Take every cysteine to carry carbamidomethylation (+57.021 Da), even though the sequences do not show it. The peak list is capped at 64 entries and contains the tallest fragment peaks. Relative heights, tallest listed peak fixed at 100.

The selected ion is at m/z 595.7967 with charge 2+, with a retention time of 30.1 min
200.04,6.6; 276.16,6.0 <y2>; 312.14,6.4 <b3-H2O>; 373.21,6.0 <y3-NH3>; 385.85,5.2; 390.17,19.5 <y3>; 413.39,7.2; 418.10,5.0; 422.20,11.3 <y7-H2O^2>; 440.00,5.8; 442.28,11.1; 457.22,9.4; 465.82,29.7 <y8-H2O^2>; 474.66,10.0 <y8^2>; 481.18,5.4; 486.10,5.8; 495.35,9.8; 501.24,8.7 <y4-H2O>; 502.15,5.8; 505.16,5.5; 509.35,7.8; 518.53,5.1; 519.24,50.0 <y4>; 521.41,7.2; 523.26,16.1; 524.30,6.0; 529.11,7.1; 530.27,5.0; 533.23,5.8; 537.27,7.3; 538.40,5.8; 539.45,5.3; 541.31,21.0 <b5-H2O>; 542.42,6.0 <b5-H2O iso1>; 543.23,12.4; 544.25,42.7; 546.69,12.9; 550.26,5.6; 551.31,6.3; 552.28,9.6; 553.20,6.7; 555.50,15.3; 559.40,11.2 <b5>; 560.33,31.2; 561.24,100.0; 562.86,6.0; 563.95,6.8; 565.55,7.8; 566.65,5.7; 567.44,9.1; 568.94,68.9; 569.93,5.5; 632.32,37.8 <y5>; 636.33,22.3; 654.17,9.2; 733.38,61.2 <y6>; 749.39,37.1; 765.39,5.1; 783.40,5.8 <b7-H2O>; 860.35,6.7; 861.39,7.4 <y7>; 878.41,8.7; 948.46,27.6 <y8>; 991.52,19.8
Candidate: ELSQTLENEK
Match probability: 99%
PTMs: none | Monoisotopic mass: 1189.5826 Da | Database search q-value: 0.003 | Residues the ladder does not order: E1-L2, E9-K10

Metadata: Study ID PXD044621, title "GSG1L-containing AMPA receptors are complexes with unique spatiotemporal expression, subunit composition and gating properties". The sample was taken from Rattus norvegicus. Conditions of this sample: material: brain membranes; extract: affinity purified protein complexes, in-gel tryptic digest. enzyme=trypsin. Instrument | LTQ Orbitrap Elite. Fragment masses are of low resolution, good to about 0.5 m/z.